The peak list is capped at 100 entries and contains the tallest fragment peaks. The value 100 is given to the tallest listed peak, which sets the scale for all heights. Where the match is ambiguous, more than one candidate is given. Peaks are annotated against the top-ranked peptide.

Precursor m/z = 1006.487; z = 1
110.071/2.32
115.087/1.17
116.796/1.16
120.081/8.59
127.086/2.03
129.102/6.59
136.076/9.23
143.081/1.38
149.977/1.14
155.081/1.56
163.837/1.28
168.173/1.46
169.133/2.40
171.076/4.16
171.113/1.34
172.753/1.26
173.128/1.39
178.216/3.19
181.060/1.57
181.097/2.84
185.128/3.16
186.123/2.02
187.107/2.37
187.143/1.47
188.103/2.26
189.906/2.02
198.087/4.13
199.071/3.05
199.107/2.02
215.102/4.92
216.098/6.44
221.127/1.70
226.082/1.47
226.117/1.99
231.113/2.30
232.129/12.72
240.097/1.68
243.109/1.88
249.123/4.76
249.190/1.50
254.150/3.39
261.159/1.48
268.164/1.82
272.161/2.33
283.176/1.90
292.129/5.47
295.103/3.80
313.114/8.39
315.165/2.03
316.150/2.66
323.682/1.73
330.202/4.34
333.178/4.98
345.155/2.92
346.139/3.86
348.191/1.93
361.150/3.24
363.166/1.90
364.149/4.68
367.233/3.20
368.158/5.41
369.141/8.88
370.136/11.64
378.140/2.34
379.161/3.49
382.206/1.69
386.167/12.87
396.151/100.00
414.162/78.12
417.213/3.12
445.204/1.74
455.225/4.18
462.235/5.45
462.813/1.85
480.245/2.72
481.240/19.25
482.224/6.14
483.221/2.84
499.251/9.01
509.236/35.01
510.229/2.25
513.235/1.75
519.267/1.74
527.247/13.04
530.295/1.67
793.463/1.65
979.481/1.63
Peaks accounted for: y2 (232.129); y3 (333.178); y4 (480.245); b2 (199.071); b3 (313.114); b4 (414.162); b5 (527.247); y3-H2O (315.165); y4-H2O (462.235); b4-H2O (396.151); b5-H2O (509.236); a2 (171.076); a4 (386.167); a5 (499.251); internal NT-CO (188.103); internal NT-H2O (198.087); internal NT (216.098); internal FT-CO (221.127); internal FT-H2O (231.113); internal FT (249.123); internal IF (261.159); internal FTN-H2O (345.155); internal FTN (363.166); imm F (120.081)
Candidate sequences:
1) [-17.0265]-QSNTIFTNV (99%)
Chemical formula: C44H67N11O16
Explained intensity: 62%
Backbone bonds with an ion: 6 of 8
Source protein: Phosphoenolpyruvate carboxykinase [GTP], mitochondrial (PCK2, Q16822)
Residues: 370-378
Taxon: Homo sapiens
Precursor neutral mass: 1005.480 Da
Order not shown by the fragments: Q1-S2, N8-V9

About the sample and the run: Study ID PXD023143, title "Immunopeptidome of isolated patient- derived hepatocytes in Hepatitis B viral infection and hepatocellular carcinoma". The origin of the sample is Homo sapiens. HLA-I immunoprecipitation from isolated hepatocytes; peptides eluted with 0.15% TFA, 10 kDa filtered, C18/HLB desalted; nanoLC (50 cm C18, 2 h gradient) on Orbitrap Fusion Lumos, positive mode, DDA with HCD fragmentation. Sample details: extract: HLA-I bound peptides (immunoprecipitation). No protease digestion was performed before the peptides were measured. Tandem mass spectra were obtained on Orbitrap Fusion Lumos by means of HCD fragmentation.